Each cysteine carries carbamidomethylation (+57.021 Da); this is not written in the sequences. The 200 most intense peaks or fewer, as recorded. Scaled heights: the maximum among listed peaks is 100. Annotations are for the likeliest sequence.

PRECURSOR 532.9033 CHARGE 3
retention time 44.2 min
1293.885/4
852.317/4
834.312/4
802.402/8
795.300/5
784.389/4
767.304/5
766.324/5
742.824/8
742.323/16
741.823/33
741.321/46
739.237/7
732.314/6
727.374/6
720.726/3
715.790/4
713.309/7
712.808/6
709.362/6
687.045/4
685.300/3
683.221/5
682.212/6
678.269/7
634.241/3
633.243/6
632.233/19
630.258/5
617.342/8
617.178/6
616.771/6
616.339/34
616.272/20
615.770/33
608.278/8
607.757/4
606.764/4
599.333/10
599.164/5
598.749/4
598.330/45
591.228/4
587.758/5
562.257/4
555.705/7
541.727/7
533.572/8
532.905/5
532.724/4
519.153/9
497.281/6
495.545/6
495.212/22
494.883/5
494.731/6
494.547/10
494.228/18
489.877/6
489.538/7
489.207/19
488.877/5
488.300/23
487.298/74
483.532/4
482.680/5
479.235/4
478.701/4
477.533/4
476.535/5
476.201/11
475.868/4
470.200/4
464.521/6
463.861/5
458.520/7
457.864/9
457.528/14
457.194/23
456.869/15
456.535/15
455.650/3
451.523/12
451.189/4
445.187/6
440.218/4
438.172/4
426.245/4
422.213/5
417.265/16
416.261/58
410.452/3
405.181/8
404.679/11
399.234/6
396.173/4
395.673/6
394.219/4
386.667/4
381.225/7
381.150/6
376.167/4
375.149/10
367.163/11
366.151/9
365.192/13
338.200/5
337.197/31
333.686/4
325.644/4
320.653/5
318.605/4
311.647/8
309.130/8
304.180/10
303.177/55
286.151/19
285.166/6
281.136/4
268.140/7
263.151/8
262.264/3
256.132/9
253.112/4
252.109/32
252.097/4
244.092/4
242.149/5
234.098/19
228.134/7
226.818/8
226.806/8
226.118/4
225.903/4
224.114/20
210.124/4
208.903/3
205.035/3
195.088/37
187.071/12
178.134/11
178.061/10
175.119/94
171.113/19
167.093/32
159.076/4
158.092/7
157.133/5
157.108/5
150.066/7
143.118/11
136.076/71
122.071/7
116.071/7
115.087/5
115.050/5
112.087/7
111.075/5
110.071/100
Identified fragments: immonium H 110.071; y1 175.119; y4 487.298; immonium Y 136.076; y3 416.261; y2 303.177; y5-H2O 598.330; int. GH 195.088; y5 616.339; int. GH-CO 167.093; int. GGH 252.109; a4 337.197; y4 isotope 488.300; y12+++ 457.194; y14+++ 495.212; b7 632.233; y2-NH3 286.151; b2 171.113; y3 isotope 417.265; y12+++ isotope 457.528; b4 365.192; int. GE 187.071; y13+++ 476.201; a2 143.118; y5-H2O isotope 599.333; y2 isotope 304.180; y12+++ 2nd isotope 457.864; y5 isotope 617.342; y7 802.402; int. GGHG 309.130; immonium R-NH3 112.087; y1-NH3 158.092; b3 228.134; b11++ 555.705; y6-H2O 727.374; b7 isotope 633.243; y3-NH3 399.234; y2-H2O 285.166; y14+++ isotope 495.545; int. GG 115.050; a4 isotope 338.200; p+++ 532.905; immonium H isotope 111.075; a8 767.304; b8 795.300; b5 422.213; y13+++ isotope 476.535; int. LQ 242.149; y1-H2O 157.108; int. GGH isotope 253.112; b6 479.235; b3-H2O 210.124; b9-H2O 834.312; b12++ 591.228; y11-H2O++ 607.757; a5 394.219; b9 852.317; int. GE-CO 159.076; y7-H2O 784.389; b7 2nd isotope 634.241
Peptide: IGGHGGEYGEEALQR + an aluminium ion in place of three protons (+23.958 Da) (site open) - 0.90
Neutral mass: 1595.688 Da

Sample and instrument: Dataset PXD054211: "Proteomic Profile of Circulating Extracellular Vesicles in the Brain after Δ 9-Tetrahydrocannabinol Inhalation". Origin (species): Rattus norvegicus. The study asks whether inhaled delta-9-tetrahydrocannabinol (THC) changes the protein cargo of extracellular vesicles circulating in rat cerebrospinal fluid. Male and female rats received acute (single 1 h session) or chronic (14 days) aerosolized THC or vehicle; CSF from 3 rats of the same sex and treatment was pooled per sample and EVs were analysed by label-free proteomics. Sample details: strain: Wistar; material: cerebrospinal fluid extracellular vesicles; extract: size-exclusion EV isolation, RIPA lysis, tryptic digest. Proteins were cut into peptides with trypsin. Analysis was carried out on Q Exactive HF-X.